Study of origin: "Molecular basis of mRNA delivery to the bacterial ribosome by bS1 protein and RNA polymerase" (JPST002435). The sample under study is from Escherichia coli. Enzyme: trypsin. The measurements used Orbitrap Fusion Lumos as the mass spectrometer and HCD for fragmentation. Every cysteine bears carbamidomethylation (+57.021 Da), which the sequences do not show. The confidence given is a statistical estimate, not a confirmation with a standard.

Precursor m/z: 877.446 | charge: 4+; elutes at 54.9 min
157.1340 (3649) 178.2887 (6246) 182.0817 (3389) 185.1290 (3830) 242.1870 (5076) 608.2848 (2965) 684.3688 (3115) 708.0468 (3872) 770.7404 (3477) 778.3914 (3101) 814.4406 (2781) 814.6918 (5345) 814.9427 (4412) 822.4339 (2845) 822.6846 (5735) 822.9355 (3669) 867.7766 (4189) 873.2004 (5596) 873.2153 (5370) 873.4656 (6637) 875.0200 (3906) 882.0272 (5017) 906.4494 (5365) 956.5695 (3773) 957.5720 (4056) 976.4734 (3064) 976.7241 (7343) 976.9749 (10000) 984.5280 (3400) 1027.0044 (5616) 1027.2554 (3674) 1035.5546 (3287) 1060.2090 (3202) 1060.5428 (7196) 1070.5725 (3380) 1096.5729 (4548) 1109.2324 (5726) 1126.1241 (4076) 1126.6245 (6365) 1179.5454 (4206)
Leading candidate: FMAQMLTHIAGDKPVTILTATSGDTGAAVAHAFY (possible, 60%) or none of these (possible, 40%)
Measured neutral mass: 3505.755 Da
Peak identities:
- 182.0817: y1+ +Y
- 608.2848: y5+
- 778.3914: y7+ +AV
- 906.4494: y9+ +GA
- 1179.5454: y12+ +GDT
- 984.5280: b18++
- 1070.5725: b20++ +TA
- 867.7766: b25+++
- 1060.2090: b32+++
- 1109.2324: b33+++ +F
- 1060.5428: b32+++ isotope